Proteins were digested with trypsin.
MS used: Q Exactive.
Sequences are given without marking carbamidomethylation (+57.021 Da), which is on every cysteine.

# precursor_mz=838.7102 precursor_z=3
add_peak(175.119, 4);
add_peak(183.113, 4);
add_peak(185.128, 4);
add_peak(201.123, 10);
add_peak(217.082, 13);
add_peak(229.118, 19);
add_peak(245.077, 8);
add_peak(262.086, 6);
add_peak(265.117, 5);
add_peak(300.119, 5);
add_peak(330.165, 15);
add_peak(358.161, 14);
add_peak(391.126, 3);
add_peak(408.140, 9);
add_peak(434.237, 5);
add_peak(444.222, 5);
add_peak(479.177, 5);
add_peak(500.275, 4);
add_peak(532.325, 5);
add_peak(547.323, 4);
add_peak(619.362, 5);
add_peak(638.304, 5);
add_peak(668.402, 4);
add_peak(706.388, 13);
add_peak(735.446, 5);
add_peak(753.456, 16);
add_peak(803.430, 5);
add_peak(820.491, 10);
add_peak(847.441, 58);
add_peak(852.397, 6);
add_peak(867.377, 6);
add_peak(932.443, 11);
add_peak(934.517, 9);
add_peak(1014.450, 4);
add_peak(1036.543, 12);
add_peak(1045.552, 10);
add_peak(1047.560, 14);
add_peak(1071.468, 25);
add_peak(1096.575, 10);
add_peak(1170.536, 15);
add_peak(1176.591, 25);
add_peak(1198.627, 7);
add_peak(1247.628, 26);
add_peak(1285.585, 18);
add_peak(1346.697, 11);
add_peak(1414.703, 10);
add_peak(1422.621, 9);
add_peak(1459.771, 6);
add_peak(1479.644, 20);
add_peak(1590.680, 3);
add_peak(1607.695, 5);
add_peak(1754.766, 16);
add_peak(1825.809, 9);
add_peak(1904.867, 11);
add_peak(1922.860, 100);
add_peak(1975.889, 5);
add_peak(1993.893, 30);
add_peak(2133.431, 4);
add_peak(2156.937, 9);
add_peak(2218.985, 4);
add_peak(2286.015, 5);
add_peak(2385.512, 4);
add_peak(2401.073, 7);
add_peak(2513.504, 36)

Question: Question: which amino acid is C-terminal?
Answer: R, arginine.

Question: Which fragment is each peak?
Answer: 175.119 [y1] | 434.237 [y4] | 547.323 [y5] | 867.377 [y7] | 1014.450 [y8] | 1071.468 [y9] | 1170.536 [y10] | 1422.621 [y12] | 1479.644 [y13] | 1607.695 [y14] | 1754.766 [y15] | 1825.809 [y16] | 1922.860 [y17] | 1993.893 [y18] | 2156.937 [y19] | 2286.015 [y20] | 229.118 [b2] | 358.161 [b3] | 1590.680 [y14-NH3] | 1904.867 [y17-H2O] | 1975.889 [y18-H2O] | 201.123 [a2] | 330.165 [a3] | 245.077 [int DE] | 408.140 [int DEY] | 444.222 [int PAFQ] | 479.177 [int DEYA] | 638.304 [int PAFQGH]

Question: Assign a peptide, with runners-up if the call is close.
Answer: LDEYAPAFQGHDVGFCCLGTTR
Estimated confidence: confident
Not ruled out: none close
Probable second peptide in the scan: SELVAMLEEEELRK (2+), giving 217.082 [b2] | 803.430 [y6] | 1045.552 [y8] | 1176.591 [y9] | 1247.628 [y10] | 1346.697 [y11] | 1459.771 [y12]